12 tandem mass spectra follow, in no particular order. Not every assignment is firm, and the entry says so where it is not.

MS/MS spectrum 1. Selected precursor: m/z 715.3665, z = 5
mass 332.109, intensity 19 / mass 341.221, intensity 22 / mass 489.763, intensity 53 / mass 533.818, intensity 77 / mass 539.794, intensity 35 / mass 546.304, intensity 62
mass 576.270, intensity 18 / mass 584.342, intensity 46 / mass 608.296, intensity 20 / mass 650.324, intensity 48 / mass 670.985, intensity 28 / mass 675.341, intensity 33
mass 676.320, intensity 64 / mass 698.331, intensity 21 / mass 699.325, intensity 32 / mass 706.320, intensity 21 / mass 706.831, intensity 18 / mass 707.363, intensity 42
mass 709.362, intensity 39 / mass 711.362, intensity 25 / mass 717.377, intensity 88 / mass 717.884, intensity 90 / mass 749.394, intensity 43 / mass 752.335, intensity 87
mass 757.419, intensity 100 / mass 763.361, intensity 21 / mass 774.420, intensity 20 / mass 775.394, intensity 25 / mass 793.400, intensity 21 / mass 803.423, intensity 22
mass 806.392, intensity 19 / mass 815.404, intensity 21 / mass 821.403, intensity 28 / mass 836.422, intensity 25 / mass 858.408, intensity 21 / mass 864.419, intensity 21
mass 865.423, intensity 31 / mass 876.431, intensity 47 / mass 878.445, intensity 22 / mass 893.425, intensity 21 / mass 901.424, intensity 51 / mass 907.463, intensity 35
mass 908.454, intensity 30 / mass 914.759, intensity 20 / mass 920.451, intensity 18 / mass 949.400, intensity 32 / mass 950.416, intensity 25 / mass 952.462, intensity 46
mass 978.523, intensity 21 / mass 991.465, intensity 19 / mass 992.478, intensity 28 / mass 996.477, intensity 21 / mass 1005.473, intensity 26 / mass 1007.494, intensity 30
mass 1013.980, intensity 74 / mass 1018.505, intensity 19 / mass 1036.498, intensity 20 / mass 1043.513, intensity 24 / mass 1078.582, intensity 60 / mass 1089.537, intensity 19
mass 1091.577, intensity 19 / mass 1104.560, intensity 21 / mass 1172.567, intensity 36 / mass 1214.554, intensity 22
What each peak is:
341.22  y3
489.76  b9 2+
539.79  y9 2+
546.30  b10 2+
676.32  y17 3+
711.36  b6
717.38  b13 2+
717.88  b13 2+ 13C
901.42  y15 2+
907.46  b8
978.52  b9
1005.47  y17-NH3 2+
1013.98  y17 2+
1078.58  y9
Top hit: KPGYH(cam)APVALLNDIPQSTEQYDPFAEHRPPK
Confidence: outside chance
Runners-up: K(cam)PGYHAPVALLNDIPQSTEQYDPFAEHRPPK, outside chance
The fragments leave the site open.

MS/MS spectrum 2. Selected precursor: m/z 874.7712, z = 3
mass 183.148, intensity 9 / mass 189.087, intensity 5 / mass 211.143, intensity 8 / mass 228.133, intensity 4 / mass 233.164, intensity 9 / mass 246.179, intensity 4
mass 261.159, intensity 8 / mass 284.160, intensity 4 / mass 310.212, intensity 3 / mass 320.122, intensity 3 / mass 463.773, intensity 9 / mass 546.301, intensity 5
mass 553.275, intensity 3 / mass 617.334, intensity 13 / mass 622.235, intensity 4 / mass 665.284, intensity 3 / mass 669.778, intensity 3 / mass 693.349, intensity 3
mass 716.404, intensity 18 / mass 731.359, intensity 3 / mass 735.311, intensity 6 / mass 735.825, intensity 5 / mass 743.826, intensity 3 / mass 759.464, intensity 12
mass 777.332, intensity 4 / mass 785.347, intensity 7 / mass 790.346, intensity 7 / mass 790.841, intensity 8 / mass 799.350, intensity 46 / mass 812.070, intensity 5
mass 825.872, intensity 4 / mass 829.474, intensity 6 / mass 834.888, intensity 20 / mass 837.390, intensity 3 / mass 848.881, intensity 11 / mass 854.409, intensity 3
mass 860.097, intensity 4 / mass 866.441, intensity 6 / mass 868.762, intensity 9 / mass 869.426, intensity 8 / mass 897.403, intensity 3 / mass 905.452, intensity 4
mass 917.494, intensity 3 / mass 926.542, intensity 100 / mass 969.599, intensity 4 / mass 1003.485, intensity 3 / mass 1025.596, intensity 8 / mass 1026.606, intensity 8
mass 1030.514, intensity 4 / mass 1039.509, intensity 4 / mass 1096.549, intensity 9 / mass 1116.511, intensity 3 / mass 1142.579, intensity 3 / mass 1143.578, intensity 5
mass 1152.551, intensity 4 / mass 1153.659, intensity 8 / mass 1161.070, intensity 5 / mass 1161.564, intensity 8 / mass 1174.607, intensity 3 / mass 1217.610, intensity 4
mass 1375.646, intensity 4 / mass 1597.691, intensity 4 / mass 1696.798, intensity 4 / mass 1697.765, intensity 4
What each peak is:
183.15  internal PL-CO
189.09  b2
211.14  internal PL
228.13  internal QV
284.16  b3-H2O
310.21  internal VPL
463.77  y9 2+
546.30  y5
617.33  y6
716.40  y7
812.07  y22 3+
829.47  y8
868.76  prec-H2O 3+
917.49  y17 2+
926.54  y9
1025.60  y10
1026.61  y10 13C
1030.51  y19-NH3 2+
1096.55  y20 2+
1152.55  y21-NH3 2+
1153.66  y11
1161.07  y21 2+
1161.56  y21 2+ 13C
1217.61  y22 2+
1597.69  b14
Top hit: TSIEDQDELSSLLQVPLVAGTVNR + a calcium ion in place of two protons (+37.947 Da) (site open)
Confidence: uncertain

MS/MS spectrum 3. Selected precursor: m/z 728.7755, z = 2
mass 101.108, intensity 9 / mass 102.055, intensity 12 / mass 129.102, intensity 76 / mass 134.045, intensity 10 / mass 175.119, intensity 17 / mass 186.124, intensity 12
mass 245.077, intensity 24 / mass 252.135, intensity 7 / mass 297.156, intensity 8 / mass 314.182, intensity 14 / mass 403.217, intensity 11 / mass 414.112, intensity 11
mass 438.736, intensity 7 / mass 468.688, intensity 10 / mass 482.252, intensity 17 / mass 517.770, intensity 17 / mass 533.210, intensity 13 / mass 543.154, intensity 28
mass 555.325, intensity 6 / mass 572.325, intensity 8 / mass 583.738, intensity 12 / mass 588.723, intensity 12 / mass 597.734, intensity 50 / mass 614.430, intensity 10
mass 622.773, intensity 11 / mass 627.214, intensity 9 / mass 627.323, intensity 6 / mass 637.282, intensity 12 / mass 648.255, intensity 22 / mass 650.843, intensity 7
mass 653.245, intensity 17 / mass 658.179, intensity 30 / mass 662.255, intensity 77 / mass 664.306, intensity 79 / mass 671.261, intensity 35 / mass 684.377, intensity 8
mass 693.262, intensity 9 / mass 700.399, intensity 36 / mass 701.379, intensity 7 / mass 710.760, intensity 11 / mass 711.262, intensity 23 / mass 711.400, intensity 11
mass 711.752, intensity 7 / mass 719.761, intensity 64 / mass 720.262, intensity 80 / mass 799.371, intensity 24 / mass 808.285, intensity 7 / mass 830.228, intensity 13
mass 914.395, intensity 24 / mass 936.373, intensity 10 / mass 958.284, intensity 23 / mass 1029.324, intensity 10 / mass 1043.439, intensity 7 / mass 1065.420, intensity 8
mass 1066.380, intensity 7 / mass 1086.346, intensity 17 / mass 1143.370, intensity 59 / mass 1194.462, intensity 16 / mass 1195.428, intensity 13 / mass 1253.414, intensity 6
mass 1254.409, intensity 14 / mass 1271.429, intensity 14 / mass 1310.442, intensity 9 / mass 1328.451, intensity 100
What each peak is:
101.11  a1
102.06  imm E
134.05  y1
186.12  b2
245.08  y2-H2O
297.16  b3-NH3
314.18  b3
414.11  y3
543.15  y4
588.72  b13-H2O 2+
597.73  b13 2+
627.32  b8
653.25  b14-H2O 2+
658.18  y5
662.26  b14 2+
719.76  prec-H2O 2+
720.26  prec-NH3 2+
799.37  b10
830.23  y7
914.40  b11
958.28  y9
1029.32  y10
1043.44  b12
1086.35  y11
1143.37  y12
1194.46  b13
1253.41  y13-H2O
1254.41  y13-NH3
1271.43  y13
1310.44  y14-H2O
1328.45  y14
Top hit: KGQGGAGAGDDEEED with a sodium ion in place of a proton (+21.982 Da); the site is not settled
Confidence: probable

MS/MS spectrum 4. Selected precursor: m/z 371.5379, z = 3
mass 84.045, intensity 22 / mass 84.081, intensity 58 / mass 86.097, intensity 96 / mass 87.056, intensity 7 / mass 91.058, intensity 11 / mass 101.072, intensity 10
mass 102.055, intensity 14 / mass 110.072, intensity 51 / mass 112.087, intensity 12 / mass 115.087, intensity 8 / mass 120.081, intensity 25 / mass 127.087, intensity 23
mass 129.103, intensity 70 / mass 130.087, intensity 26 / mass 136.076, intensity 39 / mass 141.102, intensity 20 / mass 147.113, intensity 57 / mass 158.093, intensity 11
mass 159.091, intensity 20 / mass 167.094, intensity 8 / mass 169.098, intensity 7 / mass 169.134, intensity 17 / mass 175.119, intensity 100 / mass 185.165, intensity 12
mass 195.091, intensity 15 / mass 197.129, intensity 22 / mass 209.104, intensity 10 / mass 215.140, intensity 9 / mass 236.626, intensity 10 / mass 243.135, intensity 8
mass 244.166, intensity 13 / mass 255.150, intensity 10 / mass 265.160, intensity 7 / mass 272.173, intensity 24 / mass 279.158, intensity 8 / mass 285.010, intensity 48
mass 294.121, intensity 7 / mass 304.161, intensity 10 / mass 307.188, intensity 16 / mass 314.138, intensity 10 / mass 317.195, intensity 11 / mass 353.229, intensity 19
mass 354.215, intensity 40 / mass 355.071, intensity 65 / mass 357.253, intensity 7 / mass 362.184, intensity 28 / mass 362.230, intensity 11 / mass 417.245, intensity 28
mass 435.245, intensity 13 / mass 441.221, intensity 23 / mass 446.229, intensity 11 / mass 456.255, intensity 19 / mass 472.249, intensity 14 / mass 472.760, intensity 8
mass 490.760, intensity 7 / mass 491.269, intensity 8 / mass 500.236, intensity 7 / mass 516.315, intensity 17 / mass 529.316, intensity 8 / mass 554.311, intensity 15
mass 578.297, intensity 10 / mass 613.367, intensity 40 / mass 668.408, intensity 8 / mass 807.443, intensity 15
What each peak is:
84.05  imm E-H2O
86.10  imm L/I
102.06  imm E
110.07  imm H
112.09  imm R-NH3
141.10  a2
158.09  y1-NH3
169.10  b2
175.12  y1
304.16  y2
307.19  y5 2+
417.25  y3
472.76  y8 2+
500.24  b5
516.32  y4
613.37  y5
807.44  y7
Top hit: PAHGHPVIER
Confidence: secure
Precursor mass error: +2.9 ppm | Matched intensity: 34% | Order not fixed by the main ion series: P1-A2, G4-H5

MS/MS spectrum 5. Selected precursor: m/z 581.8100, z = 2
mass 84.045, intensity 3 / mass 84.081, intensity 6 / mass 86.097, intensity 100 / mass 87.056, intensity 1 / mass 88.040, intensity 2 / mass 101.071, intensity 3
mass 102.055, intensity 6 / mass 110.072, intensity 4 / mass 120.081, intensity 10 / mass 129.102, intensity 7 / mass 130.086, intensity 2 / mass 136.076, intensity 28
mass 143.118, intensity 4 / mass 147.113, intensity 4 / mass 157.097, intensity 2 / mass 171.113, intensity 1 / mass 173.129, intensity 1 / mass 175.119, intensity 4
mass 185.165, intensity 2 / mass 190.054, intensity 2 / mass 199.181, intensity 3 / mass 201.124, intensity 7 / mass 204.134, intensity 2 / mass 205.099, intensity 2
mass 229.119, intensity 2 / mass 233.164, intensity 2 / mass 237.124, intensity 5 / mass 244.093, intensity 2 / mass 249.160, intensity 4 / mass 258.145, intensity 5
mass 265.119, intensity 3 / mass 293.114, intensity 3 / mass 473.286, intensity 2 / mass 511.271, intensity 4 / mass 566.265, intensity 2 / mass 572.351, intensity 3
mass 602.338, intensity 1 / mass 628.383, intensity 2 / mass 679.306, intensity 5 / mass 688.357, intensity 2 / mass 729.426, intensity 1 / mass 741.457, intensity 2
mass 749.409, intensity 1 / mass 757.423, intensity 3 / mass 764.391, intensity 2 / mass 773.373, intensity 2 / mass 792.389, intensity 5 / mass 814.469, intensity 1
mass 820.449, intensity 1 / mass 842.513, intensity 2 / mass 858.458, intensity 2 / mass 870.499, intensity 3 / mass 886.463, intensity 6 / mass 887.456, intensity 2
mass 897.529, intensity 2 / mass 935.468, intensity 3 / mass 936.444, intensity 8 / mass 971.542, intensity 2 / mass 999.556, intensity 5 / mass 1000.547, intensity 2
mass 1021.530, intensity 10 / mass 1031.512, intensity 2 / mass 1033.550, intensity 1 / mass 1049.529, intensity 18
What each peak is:
84.05  imm E-H2O
86.10  imm L/I
102.06  imm E
136.08  imm Y
143.12  internal GL-CO
171.11  internal GL
173.13  a2
175.12  y1
201.12  b2
258.15  b3
265.12  internal YE-CO
293.11  internal YE
679.31  y5
792.39  y6
887.46  b8
1031.51  y9-H2O
1049.53  y9
Top hit: ISGLIYEE(-h2o)TR
Confidence: outside chance
Runners-up: ISGLIYE(-h2o)ETR, outside chance; ISGLIYEET(-h2o)R, outside chance
The fragments leave the site open.

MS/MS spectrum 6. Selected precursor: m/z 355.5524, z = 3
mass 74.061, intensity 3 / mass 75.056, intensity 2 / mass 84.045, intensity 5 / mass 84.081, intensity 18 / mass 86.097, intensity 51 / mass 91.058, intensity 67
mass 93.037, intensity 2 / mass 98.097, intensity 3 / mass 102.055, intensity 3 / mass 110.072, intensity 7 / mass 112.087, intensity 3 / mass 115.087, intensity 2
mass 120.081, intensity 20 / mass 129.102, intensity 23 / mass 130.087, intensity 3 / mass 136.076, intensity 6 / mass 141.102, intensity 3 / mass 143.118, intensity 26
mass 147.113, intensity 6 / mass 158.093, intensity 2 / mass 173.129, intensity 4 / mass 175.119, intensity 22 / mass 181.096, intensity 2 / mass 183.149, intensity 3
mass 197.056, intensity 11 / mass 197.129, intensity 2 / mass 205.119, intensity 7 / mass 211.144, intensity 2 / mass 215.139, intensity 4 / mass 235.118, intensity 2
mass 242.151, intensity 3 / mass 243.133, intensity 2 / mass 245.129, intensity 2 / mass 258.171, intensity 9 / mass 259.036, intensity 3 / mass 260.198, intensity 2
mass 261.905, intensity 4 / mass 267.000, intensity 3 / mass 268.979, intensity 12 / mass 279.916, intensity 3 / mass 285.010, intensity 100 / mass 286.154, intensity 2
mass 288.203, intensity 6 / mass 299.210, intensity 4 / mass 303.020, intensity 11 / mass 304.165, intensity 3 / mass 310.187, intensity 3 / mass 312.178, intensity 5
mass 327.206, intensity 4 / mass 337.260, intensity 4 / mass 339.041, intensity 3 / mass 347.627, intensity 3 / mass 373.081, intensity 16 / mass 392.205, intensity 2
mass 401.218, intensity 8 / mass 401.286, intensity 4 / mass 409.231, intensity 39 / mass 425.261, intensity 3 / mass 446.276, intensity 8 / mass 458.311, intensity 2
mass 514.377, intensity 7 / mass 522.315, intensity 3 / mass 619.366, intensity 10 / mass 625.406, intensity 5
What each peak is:
84.08  imm K-NH3
86.10  imm L/I
110.07  imm H
112.09  imm R-NH3
120.08  imm F
141.10  b2-H2O 2+
143.12  a1
158.09  y1-NH3
175.12  y1
205.12  y3 2+
299.21  b2
310.19  y5 2+
312.18  y2
392.21  y3-NH3
409.23  y3
446.28  b3
522.32  y4
619.37  y5
Top hit: (cam)-IKFPLPHR
Confidence: uncertain
Runners-up: IK(cam)FPLPHR, outside chance
The fragments leave the site open.

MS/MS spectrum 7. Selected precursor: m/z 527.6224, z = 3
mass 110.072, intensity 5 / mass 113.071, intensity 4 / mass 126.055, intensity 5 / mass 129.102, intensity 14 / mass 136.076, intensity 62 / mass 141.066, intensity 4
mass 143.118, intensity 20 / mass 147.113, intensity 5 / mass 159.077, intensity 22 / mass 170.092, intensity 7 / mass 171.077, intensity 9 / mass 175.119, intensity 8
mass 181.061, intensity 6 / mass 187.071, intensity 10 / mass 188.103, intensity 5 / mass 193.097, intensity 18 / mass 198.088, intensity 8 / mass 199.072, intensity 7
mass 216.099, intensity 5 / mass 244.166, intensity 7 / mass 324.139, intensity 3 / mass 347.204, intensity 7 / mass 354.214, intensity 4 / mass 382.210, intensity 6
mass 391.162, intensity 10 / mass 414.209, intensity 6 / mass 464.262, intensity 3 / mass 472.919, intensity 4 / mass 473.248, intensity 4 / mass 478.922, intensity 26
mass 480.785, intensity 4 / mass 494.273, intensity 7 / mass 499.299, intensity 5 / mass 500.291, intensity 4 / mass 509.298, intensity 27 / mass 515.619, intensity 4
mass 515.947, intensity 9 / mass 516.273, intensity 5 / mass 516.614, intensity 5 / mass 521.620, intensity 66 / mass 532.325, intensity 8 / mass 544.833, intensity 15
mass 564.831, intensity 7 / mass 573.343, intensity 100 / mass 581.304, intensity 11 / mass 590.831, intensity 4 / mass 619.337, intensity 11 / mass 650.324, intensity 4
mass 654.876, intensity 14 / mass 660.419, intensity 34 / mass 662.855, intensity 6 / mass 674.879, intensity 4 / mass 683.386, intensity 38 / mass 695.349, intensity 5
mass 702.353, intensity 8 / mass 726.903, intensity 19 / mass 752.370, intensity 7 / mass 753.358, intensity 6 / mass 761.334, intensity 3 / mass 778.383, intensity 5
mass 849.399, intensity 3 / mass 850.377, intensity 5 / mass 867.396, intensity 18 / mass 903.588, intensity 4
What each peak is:
129.10  y1-H2O
136.08  imm Y
147.11  y1
188.10  a2
198.09  b2-H2O
199.07  b2-NH3
216.10  b2
244.17  internal TK(me)
521.62  prec-H2O 3+
544.83  y9 2+
564.83  y10-NH3 2+
573.34  y10 2+
654.88  y11 2+
660.42  y5
674.88  y12-NH3 2+
683.39  y12 2+
726.90  y13 2+
Top hit: QSGYGGQTK(me)PIFRK
Confidence: probable
Precursor mass error: -1.1 ppm | Matched intensity: 52% | Order not fixed by the main ion series: G6-K9, P10-R13

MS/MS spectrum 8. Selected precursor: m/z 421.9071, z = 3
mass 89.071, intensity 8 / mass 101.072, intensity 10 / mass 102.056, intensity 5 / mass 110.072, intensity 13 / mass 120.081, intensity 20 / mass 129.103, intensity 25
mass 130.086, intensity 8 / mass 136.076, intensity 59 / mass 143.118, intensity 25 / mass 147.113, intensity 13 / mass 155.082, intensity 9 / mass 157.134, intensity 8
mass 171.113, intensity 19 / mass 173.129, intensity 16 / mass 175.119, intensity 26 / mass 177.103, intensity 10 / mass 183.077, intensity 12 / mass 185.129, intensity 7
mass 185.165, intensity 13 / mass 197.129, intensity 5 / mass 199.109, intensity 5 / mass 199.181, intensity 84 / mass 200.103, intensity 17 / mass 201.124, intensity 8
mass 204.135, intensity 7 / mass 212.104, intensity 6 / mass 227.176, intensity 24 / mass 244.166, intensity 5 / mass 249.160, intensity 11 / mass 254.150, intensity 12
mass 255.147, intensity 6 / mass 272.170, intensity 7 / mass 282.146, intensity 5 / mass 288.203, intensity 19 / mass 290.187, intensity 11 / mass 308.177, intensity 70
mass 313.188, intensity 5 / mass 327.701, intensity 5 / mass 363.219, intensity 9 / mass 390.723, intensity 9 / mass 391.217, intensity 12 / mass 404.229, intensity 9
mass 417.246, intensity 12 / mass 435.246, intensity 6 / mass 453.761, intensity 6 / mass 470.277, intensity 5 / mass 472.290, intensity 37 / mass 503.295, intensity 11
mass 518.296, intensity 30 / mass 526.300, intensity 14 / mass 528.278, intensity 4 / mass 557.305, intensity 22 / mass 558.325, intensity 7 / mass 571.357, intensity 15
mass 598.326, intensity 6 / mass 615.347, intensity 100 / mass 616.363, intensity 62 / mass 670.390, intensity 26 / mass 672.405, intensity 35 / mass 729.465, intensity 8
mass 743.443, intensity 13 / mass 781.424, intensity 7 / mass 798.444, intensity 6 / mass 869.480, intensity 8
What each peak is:
101.07  imm Q
102.06  imm E
110.07  imm H
129.10  y1-H2O
130.09  y1-NH3
147.11  y1
155.08  a2
183.08  b2
254.15  a3
282.15  b3
390.72  y7-H2O 2+
391.22  y7-NH3 2+
435.25  y8 2+
470.28  y4
557.31  y5
670.39  y6
781.42  y7-NH3
798.44  y7
869.48  y8
Top hit: (pyro)-EAVIAQISSHVK
Confidence: favoured

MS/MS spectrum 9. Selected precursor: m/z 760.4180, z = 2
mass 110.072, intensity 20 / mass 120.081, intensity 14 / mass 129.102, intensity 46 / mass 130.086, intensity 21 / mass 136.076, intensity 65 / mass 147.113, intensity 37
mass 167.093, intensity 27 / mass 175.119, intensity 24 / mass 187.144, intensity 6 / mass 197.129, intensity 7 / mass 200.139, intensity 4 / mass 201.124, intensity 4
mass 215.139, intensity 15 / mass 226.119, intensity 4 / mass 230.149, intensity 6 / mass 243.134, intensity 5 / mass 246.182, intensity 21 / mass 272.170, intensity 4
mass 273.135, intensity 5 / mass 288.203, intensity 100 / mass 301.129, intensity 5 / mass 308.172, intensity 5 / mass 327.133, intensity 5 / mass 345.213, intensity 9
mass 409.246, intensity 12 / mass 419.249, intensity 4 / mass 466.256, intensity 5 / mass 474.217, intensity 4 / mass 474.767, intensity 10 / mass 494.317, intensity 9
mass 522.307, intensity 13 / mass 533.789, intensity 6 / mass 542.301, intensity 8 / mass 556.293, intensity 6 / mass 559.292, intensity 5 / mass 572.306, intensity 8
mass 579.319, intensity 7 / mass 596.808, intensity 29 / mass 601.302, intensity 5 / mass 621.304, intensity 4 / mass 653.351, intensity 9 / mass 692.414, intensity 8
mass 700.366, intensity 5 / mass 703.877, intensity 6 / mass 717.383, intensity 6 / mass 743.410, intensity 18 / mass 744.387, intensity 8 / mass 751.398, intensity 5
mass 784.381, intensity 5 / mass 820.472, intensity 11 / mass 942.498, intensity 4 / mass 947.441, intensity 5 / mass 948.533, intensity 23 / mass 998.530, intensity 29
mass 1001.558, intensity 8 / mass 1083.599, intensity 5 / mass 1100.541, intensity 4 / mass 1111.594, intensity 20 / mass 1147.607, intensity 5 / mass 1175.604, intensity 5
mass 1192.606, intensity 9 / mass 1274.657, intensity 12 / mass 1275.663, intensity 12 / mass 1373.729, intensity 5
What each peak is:
110.07  imm H
129.10  y1-H2O
130.09  y1-NH3
136.08  imm Y
147.11  y1
187.14  a2
197.13  b2-H2O
215.14  b2
246.18  y2
308.17  internal LH(cam)
327.13  internal YY
409.25  y3
466.26  b8-NH3 2+
474.77  b8 2+
522.31  b4
556.29  b9 2+
572.31  y4
579.32  b5
596.81  y9 2+
653.35  y10 2+
692.41  b6
700.37  y5
703.88  y11 2+
820.47  b7
948.53  b8
998.53  y8
1083.60  a9
1111.59  b9
1175.60  y9-NH3
1192.61  y9
1274.66  b10
1275.66  b10 13C
1373.73  b11
Top hit: LTLH(cam)GLQQYYVK
Confidence: probable
Precursor mass error: +1.3 ppm | Matched intensity: 60% | Order not fixed by the main ion series: none

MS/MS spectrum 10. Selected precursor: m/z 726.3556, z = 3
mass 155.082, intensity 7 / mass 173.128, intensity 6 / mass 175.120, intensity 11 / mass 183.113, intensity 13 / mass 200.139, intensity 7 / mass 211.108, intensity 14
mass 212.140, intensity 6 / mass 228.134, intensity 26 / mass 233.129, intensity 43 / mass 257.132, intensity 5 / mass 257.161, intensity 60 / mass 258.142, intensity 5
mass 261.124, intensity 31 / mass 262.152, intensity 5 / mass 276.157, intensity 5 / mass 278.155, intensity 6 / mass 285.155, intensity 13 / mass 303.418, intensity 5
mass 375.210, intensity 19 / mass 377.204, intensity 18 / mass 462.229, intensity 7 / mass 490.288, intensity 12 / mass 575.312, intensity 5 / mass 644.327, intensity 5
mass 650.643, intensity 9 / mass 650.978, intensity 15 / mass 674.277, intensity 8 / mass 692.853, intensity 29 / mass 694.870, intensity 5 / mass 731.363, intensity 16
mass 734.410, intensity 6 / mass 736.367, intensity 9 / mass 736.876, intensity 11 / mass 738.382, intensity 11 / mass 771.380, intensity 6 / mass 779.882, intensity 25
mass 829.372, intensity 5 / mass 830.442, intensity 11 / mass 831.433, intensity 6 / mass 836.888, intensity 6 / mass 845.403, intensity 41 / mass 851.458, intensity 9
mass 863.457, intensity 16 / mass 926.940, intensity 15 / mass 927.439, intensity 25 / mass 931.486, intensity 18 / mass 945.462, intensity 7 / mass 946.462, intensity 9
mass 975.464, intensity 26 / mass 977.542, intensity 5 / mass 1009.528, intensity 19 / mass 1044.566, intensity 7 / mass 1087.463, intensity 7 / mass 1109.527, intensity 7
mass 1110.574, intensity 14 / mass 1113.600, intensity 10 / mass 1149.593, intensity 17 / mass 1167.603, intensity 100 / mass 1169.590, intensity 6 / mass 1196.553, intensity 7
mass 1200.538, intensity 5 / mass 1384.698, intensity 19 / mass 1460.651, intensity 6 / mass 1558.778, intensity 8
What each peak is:
200.14  a2
211.11  b2-NH3
228.13  b2
258.14  y2-H2O
276.16  y2
377.20  y3
490.29  y4
644.33  y10 2+
650.64  y16 3+
650.98  y16 3+ 13C
692.85  y11 2+
734.41  y6
736.37  y12 2+
736.88  y12 2+ 13C
771.38  y13-NH3 2+
779.88  y13 2+
836.89  y14-NH3 2+
845.40  y14 2+
863.46  y7
926.94  y15 2+
927.44  y15 2+ 13C
975.46  y16 2+
1113.60  y9
1384.70  y11
Top hit: INPYMSSPC(pam)HIEMILTEK
Confidence: probable
Precursor mass error: +3.8 ppm | Matched intensity: 39% | Order not fixed by the main ion series: I1-N2, H10-I11, M13-I14, E17-K18

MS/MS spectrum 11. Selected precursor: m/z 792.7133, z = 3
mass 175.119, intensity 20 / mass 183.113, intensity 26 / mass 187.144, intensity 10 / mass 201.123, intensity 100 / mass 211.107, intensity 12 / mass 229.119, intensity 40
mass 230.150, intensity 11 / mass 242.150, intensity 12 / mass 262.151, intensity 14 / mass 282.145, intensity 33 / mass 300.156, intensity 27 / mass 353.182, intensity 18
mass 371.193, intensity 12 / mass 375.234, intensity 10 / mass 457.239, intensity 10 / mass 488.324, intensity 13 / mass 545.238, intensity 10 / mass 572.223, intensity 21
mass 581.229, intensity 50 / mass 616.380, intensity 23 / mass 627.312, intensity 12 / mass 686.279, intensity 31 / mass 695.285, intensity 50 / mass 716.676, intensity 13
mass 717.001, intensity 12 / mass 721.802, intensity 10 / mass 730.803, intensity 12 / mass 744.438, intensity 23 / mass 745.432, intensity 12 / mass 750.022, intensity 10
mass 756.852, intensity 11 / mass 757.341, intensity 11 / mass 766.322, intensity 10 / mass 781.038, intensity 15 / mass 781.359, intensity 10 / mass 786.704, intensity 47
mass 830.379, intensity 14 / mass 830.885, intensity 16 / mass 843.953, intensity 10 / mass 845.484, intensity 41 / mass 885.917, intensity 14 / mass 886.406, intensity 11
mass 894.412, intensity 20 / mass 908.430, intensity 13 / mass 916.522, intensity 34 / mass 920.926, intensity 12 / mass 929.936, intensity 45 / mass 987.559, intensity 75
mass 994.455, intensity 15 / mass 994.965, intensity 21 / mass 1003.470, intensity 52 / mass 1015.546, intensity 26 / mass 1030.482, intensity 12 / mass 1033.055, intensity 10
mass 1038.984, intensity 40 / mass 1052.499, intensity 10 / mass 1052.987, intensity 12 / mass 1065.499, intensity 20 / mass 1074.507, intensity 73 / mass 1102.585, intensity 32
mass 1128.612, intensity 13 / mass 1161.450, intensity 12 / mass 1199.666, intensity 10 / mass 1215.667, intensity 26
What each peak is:
175.12  y1
201.12  a2
211.11  b2-H2O
229.12  b2
242.15  internal QL
262.15  y2
282.15  b3-H2O
300.16  b3
353.18  b4-H2O
371.19  b4
375.23  y3
488.32  y4
616.38  y5
716.68  y20 3+
744.44  y6
756.85  y14 2+
786.70  prec-H2O 3+
830.38  y15 2+
830.89  y15 2+ 13C
845.48  y7
885.92  y16-NH3 2+
894.41  y16 2+
916.52  y8
920.93  y17-H2O 2+
929.94  y17 2+
987.56  y9
994.46  y18-H2O 2+
994.97  y18-NH3 2+
1003.47  y18 2+
1030.48  y19-NH3 2+
1038.98  y19 2+
1065.50  y20-H2O 2+
1074.51  y20 2+
1102.59  y10
1161.45  b11
1215.67  y11
Top hit: EVAAFAQFGSDLDAATQQLLSR with a potassium ion in place of a proton (+37.956 Da) (unlocalised)
Confidence: probable

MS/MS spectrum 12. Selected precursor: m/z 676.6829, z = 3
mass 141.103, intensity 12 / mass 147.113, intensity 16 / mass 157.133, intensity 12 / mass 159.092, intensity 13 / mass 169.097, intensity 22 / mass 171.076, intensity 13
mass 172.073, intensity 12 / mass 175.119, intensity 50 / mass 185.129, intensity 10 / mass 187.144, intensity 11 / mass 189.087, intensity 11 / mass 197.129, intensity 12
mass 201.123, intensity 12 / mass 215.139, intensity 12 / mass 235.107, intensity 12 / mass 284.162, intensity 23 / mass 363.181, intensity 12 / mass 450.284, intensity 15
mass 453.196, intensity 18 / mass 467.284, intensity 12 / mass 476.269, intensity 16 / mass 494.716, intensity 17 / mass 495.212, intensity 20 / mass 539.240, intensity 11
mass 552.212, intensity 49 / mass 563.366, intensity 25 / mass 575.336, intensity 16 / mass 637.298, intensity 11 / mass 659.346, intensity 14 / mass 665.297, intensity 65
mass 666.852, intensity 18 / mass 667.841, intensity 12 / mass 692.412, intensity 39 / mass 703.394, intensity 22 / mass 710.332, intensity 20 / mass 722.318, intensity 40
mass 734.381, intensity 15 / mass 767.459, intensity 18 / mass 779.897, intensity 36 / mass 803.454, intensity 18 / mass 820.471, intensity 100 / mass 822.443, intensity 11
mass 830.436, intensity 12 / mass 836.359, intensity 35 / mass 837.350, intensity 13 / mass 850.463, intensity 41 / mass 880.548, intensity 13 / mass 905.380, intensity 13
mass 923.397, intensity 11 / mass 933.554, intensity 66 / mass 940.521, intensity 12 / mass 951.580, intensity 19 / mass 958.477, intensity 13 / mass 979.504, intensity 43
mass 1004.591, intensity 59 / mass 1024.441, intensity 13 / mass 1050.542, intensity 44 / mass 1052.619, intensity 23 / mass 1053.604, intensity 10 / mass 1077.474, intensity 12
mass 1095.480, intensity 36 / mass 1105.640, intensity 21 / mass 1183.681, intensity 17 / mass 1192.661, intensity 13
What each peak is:
157.13  internal AI-CO
171.08  b2-CH4SO
172.07  internal GN
175.12  y1
185.13  internal AI
189.09  internal ST
450.28  y3
467.28  y7 2+
552.21  b5
563.37  y4
665.30  b6
692.41  y5
722.32  b7
820.47  y6
836.36  b8
905.38  b9-H2O
923.40  b9
933.55  y7
1004.59  y8
1024.44  b10
1077.47  b11-H2O
1095.48  b11
1105.64  y9
1192.66  y10
Top hit: M(ox)SST(-h2o)FIGNSTAIQELFKR
Confidence: outside chance
Runners-up: M(ox)S(-h2o)STFIGNSTAIQELFKR, outside chance; M(ox)SS(-h2o)TFIGNSTAIQELFKR, outside chance; M(ox)SSTFIGNS(-h2o)TAIQELFKR, outside chance
The fragments leave the site open.

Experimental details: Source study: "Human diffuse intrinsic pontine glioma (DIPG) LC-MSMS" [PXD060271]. Sample organism: Homo sapiens. Sample conditions: material: cells; extract: anti-Flag immunoprecipitation. Digestion protease: trypsin. Tandem mass spectra were obtained on Q Exactive HF by means of HCD fragmentation.